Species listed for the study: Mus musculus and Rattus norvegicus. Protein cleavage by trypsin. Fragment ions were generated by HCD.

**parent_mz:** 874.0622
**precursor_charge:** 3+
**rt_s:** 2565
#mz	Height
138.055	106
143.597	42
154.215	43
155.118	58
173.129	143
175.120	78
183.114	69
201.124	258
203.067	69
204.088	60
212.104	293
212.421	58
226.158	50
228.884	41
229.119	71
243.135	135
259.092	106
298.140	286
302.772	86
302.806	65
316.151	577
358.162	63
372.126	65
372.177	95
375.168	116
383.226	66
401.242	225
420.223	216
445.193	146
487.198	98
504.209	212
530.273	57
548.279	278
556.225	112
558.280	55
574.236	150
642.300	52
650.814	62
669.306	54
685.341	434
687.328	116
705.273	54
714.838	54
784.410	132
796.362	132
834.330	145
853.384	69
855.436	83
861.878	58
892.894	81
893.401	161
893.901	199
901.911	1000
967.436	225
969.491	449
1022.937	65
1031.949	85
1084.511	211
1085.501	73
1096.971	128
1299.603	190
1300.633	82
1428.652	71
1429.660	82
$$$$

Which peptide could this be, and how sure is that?
LSDIEEMPNYESQDGGAVHQGSTR (firm)

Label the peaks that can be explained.
| m/z | ion |
|---|---|
| 173.129 | a(2) |
| 175.120 | y(1) |
| 183.114 | b(2)-18 |
| 201.124 | b(2) |
| 203.067 | int SD |
| 212.104 | int PN |
| 229.119 | int DI |
| 243.135 | int IE |
| 259.092 | int EE |
| 298.140 | b(3)-18 |
| 316.151 | b(3) |
| 358.162 | int DIE |
| 372.177 | int IEE |
| 375.168 | int PNY |
| 420.223 | y(4) |
| 445.193 | int SDIE |
| 504.209 | int PNYE |
| 530.273 | y(5)-18 |
| 548.279 | y(5) |
| 558.280 | b(5) |
| 669.306 | b(6)-18 |
| 685.341 | y(6) |
| 687.328 | b(6) |
| 714.838 | y(14)^2 |
| 784.410 | y(7) |
| 796.362 | y(15)^2 |
| 853.384 | y(16)^2 |
| 892.894 | y(17)-18^2 |
| 893.401 | y(17)-17^2 |
| 893.901 | y(17)-17^2 iso1 |
| 901.911 | y(17)^2 |
| 967.436 | y(18)^2 |
| 969.491 | y(10) |
| 1022.937 | y(19)-18^2 |
| 1031.949 | y(19)^2 |
| 1084.511 | y(11) |
| 1299.603 | y(13) |
| 1428.652 | y(14) |
| 1429.660 | y(14) iso1 |

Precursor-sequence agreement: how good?
Theoretical m/z 874.0575; mass error +5.4 ppm.